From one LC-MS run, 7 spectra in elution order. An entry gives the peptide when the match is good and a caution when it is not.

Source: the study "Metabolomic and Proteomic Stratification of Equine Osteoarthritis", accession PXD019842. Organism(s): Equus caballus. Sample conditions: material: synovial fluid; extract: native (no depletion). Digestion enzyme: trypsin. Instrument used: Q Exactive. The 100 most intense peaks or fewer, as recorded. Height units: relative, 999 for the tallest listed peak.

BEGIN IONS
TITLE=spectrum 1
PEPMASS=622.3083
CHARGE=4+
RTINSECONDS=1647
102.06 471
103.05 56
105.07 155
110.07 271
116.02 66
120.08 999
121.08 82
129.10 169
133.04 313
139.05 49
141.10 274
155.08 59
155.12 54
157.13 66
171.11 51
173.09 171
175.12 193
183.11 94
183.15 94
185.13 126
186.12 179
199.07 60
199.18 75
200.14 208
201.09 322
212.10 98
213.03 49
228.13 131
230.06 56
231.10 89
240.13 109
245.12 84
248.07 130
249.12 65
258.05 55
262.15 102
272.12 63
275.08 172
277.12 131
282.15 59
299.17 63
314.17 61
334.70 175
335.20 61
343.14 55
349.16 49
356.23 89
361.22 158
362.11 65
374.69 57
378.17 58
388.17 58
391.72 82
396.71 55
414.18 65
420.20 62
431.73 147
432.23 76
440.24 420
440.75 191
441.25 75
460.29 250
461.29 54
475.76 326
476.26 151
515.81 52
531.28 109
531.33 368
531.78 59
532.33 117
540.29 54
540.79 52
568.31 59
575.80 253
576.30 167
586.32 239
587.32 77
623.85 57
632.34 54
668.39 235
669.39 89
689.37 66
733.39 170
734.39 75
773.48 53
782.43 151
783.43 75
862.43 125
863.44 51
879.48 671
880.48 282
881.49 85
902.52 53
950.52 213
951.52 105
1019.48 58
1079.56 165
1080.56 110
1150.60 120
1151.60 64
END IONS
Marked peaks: 175.12 y1 +R, 262.15 y2 +S, 361.22 y3 +V, 460.29 y4 +V, 531.33 y5 +A, 668.39 y6 +H, 334.70 y6++, 782.43 y7 +N, 391.72 y7++, 879.48 y8 +P, 440.24 y8++, 950.52 y9 +A, 475.76 y9++, 1079.56 y10 +E, 540.29 y10++, 1150.60 y11 +A, 575.80 y11++, 632.34 y12++ +L, 689.37 y13++ +N, 186.12 b1 +(+57.02)-K, 356.23 b3 +AV, 586.32 b5 +TE, 733.39 b6 +F, 862.43 b7 +E, 245.12 y2-NH3, 431.73 y8-NH3++, 531.28 y10-H2O++, 240.13 b2-NH3, 568.31 b5-H2O, 157.13 LA-CO internal, 171.11 AV internal, 173.09 AE-CO internal, 185.13 LA internal, 200.14 NL-CO internal, 201.09 AE internal, 212.10 PN internal, 228.13 NL internal, 230.06 SC(+57.02)-H2O internal, 231.10 TE internal, 248.07 SC(+57.02) internal, 249.12 EF-CO internal, 272.12 AEA internal, 275.08 C(+57.02)N internal, 277.12 EF internal, 299.17 NLA internal, 314.17 LAE internal, 349.16 PNH internal, 362.11 SC(+57.02)N internal, 378.17 TEF internal, 388.17 C(+57.02)NL internal, 420.20 APNH internal, 102.06 Imm-E, 110.07 Imm-H, 120.08 Imm-F, 133.04 Imm-C(cam), 121.08 Imm-F M+1, 335.20 y6++ M+1, 432.23 y8-NH3++ M+1, 440.75 y8++ M+1, 441.25 y8++ M+2, 461.29 y4 M+1, 476.26 y9++ M+1, 531.78 y10-H2O++ M+1, 532.33 y5 M+1, 540.79 y10++ M+1, 576.30 y11++ M+1, 587.32 b5 M+1, 669.39 y6 M+1, 734.39 b6 M+1, 783.43 y7 M+1, 863.44 b7 M+1, 880.48 y8 M+1, 881.49 y8 M+2, 951.52 y9 M+1, 1080.56 y10 M+1, 1151.60 y11 M+1
Candidate peptides: {"(+57.02)-KAVTEFESC(+57.02)NLAEAPNHAVVSR": "65%"}

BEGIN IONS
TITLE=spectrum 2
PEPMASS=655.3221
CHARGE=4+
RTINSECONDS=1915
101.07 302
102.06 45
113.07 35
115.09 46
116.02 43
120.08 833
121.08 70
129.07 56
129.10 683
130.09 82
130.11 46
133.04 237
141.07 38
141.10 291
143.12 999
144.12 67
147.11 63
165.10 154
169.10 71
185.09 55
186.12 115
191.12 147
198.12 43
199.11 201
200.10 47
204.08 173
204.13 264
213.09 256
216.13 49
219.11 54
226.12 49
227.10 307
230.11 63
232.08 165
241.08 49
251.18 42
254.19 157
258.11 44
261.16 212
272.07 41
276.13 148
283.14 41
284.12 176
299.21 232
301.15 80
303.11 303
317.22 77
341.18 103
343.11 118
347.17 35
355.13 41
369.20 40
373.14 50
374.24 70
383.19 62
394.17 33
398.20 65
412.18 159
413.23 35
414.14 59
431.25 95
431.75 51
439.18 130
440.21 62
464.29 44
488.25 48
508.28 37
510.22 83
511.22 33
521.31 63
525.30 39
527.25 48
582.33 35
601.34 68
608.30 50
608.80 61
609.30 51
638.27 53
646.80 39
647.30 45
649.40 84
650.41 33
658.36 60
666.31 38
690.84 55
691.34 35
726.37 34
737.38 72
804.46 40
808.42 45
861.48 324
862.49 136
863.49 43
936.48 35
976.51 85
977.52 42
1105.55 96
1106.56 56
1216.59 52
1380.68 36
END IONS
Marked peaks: 147.11 y1 +K, 317.22 y3 +VA, 464.29 y4 +F, 258.11 b3 +GEA, 129.10 y1-H2O, 130.09 y1-NH3, 299.21 y3-H2O, 230.11 a3, 101.07 Imm-Q, 102.06 Imm-E, 120.08 Imm-F, 121.08 Imm-F M+1, 130.11 y1-H2O M+1
Candidate peptides: {"GEAGEMELFVSTQNTMKTQAFVAK at M+1": "35%", "GEAGEMELFVSTQN(+0.98)TMKTQAFVAK": "5%"}
A deamidated peptide is hard to tell from a heavier isotope of the unmodified one.

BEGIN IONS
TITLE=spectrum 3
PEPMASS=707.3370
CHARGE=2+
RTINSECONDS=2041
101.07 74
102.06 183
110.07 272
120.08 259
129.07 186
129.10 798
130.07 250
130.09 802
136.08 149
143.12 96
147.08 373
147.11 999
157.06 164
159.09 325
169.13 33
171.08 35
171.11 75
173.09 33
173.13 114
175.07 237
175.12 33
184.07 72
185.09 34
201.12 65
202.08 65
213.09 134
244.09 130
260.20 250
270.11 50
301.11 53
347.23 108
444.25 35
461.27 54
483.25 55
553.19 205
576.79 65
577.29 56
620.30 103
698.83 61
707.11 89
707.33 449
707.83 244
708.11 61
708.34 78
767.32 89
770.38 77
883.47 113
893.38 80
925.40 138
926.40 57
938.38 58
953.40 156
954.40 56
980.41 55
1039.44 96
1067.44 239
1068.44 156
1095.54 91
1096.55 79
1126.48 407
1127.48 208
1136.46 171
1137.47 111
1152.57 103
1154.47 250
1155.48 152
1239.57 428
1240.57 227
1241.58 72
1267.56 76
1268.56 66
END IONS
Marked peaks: 147.11 y1 +K, 260.20 y2 +L, 347.23 y3 +S, 461.27 y4 +N, 1095.54 y9, 1152.57 y10 +G, 576.79 y10++, 620.30 y11++ +S, 175.07 b2 +SS, 553.19 b6, 767.32 b8 +LT, 953.40 b9 +W, 1067.44 b10 +N, 1154.47 b11 +S, 1267.56 b12 +L, 129.10 y1-H2O, 130.09 y1-NH3, 444.25 y4-NH3, 157.06 b2-H2O, 244.09 b3-H2O, 301.11 b4-H2O, 1136.46 b11-H2O, 147.08 a2, 925.40 a9, 1039.44 a10, 1126.48 a11, 1239.57 a12, 707.33 prec++, 173.13 SL-CO internal, 184.07 NS-H2O internal, 201.12 SL internal, 202.08 NS internal, 159.09 Imm-W, 577.29 y10++ M+1, 707.83 prec++ M+1, 708.34 prec++ M+2, 926.40 a9 M+1, 954.40 b9 M+1, 1068.44 b10 M+1, 1096.55 y9 M+1, 1127.48 a11 M+1, 1137.47 b11-H2O M+1, 1155.48 b11 M+1, 1240.57 a12 M+1, 1241.58 a12 M+2, 1268.56 b12 M+1
Candidate peptides: {"SSSGPDLTWNSLK and a sodium ion in place of a proton (+21.982 Da), position not fixed by the fragments": "90%"}
From protein: Transferrin (Q9TQW8)

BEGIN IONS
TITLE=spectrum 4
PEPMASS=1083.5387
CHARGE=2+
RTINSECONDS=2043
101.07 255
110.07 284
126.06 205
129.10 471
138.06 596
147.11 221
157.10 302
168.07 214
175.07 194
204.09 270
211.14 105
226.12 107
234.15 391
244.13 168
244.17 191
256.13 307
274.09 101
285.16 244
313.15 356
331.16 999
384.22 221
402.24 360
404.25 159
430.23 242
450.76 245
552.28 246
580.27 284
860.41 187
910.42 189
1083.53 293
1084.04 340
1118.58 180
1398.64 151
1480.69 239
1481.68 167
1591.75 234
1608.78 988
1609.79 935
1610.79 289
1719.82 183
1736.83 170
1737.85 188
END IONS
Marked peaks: 147.11 y1 +K, 234.15 y2 +S, 404.25 y4 +GL, 1398.64 y12, 1608.78 y14 +PI, 1736.83 y15 +Q, 175.07 b2 +SS, 331.16 b4 +VG, 430.23 b5 +V, 910.42 b17++, 129.10 y1-H2O, 1591.75 y14-NH3, 1719.82 y15-NH3, 860.41 y15-NH3++, 256.13 b3-H2O, 313.15 b4-H2O, 402.24 a5, 1083.53 prec++, 157.10 VG internal, 211.14 PI internal, 226.12 QP internal, 244.13 SVG internal, 285.16 GVQ internal, 384.22 VGVQ internal, 101.07 Imm-Q, 110.07 Imm-H, 1084.04 prec++ M+1, 1609.79 y14 M+1, 1610.79 y14 M+2
Candidate peptides: {"SSVGVQPILNEHTFC(+57.02)AGLSK and a sodium ion in place of a proton (+21.982 Da), position not fixed by the fragments": "40%"}

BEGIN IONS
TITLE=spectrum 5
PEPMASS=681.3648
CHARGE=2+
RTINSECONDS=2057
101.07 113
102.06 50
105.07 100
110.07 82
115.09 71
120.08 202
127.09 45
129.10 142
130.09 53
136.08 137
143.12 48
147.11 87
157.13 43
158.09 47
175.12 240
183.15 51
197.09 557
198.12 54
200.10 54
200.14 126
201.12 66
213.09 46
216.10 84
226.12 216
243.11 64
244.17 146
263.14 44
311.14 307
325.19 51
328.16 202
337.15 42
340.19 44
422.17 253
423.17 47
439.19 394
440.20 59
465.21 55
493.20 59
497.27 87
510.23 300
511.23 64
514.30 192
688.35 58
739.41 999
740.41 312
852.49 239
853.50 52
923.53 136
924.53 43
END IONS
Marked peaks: 175.12 y1 +R, 514.30 y4 +PIE, 739.41 y6 +PQ, 852.49 y7 +L, 923.53 y8 +A, 197.09 b2 +VN(-17.03), 311.14 b3 +N, 439.19 b4 +Q, 510.23 b5 +A, 158.09 y1-NH3, 497.27 y4-NH3, 422.17 b4-NH3, 493.20 b5-NH3, 198.12 PQ-CO internal, 200.10 QA internal, 226.12 PQ internal, 243.11 NQ internal, 340.19 PIE internal, 101.07 Imm-Q, 102.06 Imm-E, 423.17 b4-NH3 M+1, 440.20 b4 M+1, 511.23 b5 M+1, 740.41 y6 M+1, 853.50 y7 M+1, 924.53 y8 M+1
Candidate peptides: {"VN(-17.03)NQALPQPIER": "65%", "VNNQ(-17.03)ALPQPIER": "10%"}
The doubt is over which residue is modified.

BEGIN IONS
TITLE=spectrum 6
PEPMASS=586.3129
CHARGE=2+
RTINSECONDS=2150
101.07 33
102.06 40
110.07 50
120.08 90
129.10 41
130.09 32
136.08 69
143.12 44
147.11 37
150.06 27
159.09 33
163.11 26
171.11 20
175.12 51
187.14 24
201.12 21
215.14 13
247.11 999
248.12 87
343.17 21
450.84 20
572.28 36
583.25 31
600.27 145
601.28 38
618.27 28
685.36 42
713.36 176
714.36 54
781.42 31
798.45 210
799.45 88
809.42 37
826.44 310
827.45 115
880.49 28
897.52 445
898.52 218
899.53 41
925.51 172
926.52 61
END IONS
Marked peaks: 150.06 y1 +M, 247.11 y2 +P, 343.17 b3 +RGE, 600.27 b5 +QE, 713.36 b6 +L, 826.44 b7 +L, 925.51 b8 +V, 583.25 b5-NH3, 809.42 b7-NH3, 572.28 a5, 685.36 a6, 798.45 a7, 897.52 a8, 101.07 Imm-Q, 102.06 Imm-E, 248.12 y2 M+1, 601.28 b5 M+1, 714.36 b6 M+1, 799.45 a7 M+1, 827.45 b7 M+1, 898.52 a8 M+1, 899.53 a8 M+2, 926.52 b8 M+1
Candidate peptides: {"RGEQELLVPM": "99%"}
PTMs: none
Cleavages seen: 6 of 9
From protein: Alpha-1-B glycoprotein (A1BG, F6VJR6)

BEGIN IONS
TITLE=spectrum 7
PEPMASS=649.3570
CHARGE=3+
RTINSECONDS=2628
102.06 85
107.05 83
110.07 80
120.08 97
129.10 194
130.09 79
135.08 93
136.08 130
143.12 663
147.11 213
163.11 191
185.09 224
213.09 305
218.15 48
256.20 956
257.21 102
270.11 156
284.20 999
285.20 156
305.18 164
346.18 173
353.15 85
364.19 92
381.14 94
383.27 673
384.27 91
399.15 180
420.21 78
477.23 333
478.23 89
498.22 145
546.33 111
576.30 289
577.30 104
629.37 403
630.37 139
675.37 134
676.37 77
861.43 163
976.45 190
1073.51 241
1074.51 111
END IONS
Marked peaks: 147.11 y1 +K, 218.15 y2 +A, 305.18 y3 +S, 420.21 y4 +D, 477.23 y5 +G, 576.30 y6 +V, 675.37 y7 +V, 861.43 y9 +GE, 976.45 y10 +D, 1073.51 y11 +P, 284.20 b2 +(+57.02)-LL, 383.27 b3 +V, 546.33 b4 +Y, 129.10 y1-H2O, 130.09 y1-NH3, 629.37 b5-H2O, 143.12 a1, 256.20 a2, 185.09 PD-CO internal, 213.09 PD internal, 270.11 PDG internal, 346.18 VYT-H2O internal, 364.19 VYT internal, 399.15 PDGE internal, 498.22 PDGEV internal, 102.06 Imm-E, 136.08 Imm-Y, 257.21 a2 M+1, 285.20 b2 M+1, 384.27 b3 M+1, 478.23 y5 M+1, 577.30 y6 M+1, 630.37 b5-H2O M+1, 676.37 y7 M+1, 1074.51 y11 M+1
Candidate peptides: {"(+57.02)-LLVYTILPDGEVVGDSAK": "75%"}